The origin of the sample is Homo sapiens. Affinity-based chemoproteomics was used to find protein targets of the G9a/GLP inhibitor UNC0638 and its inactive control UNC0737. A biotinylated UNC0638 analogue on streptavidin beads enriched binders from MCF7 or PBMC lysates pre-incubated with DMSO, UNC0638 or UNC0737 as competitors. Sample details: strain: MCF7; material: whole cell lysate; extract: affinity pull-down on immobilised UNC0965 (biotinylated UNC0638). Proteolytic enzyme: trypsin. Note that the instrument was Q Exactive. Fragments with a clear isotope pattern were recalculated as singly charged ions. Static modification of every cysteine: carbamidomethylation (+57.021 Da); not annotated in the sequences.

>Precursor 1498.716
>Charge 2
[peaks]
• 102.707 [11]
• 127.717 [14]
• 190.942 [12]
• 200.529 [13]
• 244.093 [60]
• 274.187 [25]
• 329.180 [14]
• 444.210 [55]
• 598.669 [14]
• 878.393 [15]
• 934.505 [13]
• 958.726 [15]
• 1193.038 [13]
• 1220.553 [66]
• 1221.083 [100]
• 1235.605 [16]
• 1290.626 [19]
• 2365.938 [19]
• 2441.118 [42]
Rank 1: SLQDIPPGTFVCEYVGELISDSEADVR
Confidence in the match: 0.60
Alternative assignments: other, probability 0.40
Fragment annotation: 274.187 y_2; 329.180 b_3; 444.210 b_4; 878.393 y_8; 1220.553 y_22++; 1290.626 y_12